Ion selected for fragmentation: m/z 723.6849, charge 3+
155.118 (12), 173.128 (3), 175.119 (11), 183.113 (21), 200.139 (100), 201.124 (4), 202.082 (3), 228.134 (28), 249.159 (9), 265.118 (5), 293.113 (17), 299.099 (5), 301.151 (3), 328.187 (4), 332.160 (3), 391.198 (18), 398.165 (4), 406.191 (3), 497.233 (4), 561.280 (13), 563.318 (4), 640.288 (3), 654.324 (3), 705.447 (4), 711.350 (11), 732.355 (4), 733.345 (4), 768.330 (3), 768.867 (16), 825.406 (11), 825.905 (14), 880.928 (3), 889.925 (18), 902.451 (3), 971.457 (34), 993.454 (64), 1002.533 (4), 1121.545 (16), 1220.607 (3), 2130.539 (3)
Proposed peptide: NLYELDNSVKPQQYC[Carbamidomethyl]AAR
Assignment confidence: confident
Modifications: carbamidomethylation on C15; Monoisotopic mass: 2168.0321 Da; Share of listed intensity explained: 80%; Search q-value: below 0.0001; From protein: DOMON domain-containing protein (TRIADDRAFT_37522, B3RUZ5)
Peak assignments:
175.119	y1
200.139	a2
202.082	internal NS
228.134	b2
265.118	internal YE-CO
293.113	internal YE
301.151	internal NSV
391.198	b3
497.233	y8²⁺
561.280	y9²⁺
640.288	y5
654.324	y11²⁺
711.350	y12²⁺
768.867	y13²⁺
825.406	y14²⁺
825.905	y14²⁺+i
880.928	y15-H2O²⁺
889.925	y15²⁺
971.457	y16²⁺
993.454	y8
1121.545	y9
1220.607	y10

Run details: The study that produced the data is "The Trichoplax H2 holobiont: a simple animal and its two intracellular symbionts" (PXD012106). The biological material was derived from Trichoplax sp. H2. Conditions of this sample: material: whole animals. Protease used: trypsin. Recorded with HCD fragmentation (instrument: Q Exactive).